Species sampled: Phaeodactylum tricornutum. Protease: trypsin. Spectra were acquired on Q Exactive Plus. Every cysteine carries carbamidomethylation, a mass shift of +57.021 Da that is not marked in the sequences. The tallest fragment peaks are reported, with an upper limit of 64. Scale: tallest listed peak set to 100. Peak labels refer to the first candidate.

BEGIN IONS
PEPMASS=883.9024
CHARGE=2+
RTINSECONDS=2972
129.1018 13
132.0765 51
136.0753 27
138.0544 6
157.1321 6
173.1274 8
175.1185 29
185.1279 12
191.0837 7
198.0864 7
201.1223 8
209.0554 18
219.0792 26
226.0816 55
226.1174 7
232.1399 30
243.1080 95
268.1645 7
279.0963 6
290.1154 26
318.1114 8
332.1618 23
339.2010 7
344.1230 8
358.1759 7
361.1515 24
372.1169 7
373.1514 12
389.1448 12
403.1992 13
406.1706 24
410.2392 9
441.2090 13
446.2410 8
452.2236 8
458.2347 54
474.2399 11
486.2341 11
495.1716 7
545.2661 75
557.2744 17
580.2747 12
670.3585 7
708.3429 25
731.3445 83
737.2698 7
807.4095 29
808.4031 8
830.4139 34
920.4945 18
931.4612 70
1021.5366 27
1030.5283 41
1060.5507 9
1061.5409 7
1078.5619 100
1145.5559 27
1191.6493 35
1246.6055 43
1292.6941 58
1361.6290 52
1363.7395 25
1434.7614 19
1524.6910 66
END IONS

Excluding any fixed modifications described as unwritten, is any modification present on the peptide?
No.

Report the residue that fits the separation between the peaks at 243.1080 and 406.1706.
The peaks are 163.0626 apart, matching tyrosine (Y) with residue mass 163.0633.

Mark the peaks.
136.0753 = immonium Y, 173.1274 = int(VT-CO), 175.1185 = y1, 201.1223 = int(VT), 226.0816 = b2-NH3, 232.1399 = y2, 243.1080 = b2, 279.0963 = int(YD), 389.1448 = b3-NH3, 406.1706 = b3, 441.2090 = y4-NH3, 458.2347 = y4, 495.1716 = int(YDTD), 545.2661 = y5, 731.3445 = y6, 737.2698 = b6, 830.4139 = y7, 931.4612 = y8, 1030.5283 = y9, 1145.5559 = y10, 1246.6055 = y11, 1361.6290 = y12, 1524.6910 = y13

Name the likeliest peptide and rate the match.
NQYDTDVTVWSPEGR 0.99
Probable co-eluting peptide: IAM[Oxidation]AATLGTLVQQNYR (2+, m/z 883.46): 185.1279 = b2, 332.1618 = b3, 403.1992 = b4, 452.2236 = y3, 474.2399 = b5, 708.3429 = y5, 807.4095 = y6, 920.4945 = y7, 1021.5366 = y8, 1078.5619 = y9, 1191.6493 = y10, 1292.6941 = y11, 1434.7614 = y13